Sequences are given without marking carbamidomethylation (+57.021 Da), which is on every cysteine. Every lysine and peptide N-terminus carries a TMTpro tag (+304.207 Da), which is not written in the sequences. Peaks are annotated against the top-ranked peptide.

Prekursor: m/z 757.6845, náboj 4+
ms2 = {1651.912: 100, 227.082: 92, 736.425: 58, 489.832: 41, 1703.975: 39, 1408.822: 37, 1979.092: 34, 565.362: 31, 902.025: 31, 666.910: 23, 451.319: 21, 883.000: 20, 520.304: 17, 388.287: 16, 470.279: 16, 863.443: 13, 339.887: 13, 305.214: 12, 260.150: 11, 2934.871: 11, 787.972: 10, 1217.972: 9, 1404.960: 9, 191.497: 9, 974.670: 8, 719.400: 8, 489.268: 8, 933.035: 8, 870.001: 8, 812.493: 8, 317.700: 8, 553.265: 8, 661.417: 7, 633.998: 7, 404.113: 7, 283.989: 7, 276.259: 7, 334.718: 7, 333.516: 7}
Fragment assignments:
ion	m/z
y1 +K	451.319
y2 +N	565.362
y4 +GN	736.425
b2 +NT	520.304
b5 +IDD	863.443
b7 +LK	1408.822
b9 +DQ	1651.912
b10++ +I	883.000
b12 +VD	1979.092
y4-NH3	719.400
internal-DLK	661.417
whole tag	305.214
Sequences that fit:
1. NTIDDLKDQIVDLTVGNNK 99%
PTMs: only the fixed ones
Molecular formula: C113[13C]21H226N28[15N]6O43
Precursor mass error: +0.6 ppm
Intensity explained: 46%
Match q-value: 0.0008
Protein's organism: Homo sapiens
Cleavage: one end was not made by the enzyme
Residues whose order the peaks leave open: N1-T2, I3-D5, L6-K7, D8-Q9, V11-D12, L13-V15, G16-N17

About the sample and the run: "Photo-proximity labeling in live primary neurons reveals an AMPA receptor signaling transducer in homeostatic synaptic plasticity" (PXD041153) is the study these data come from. Origin (species): Rattus norvegicus. Sample details: material: primary neurons. Protease used: trypsin. Note that the instrument was Orbitrap Exploris 480. Where isotope peaks gave a fragment's charge, it was converted to its singly charged m/z.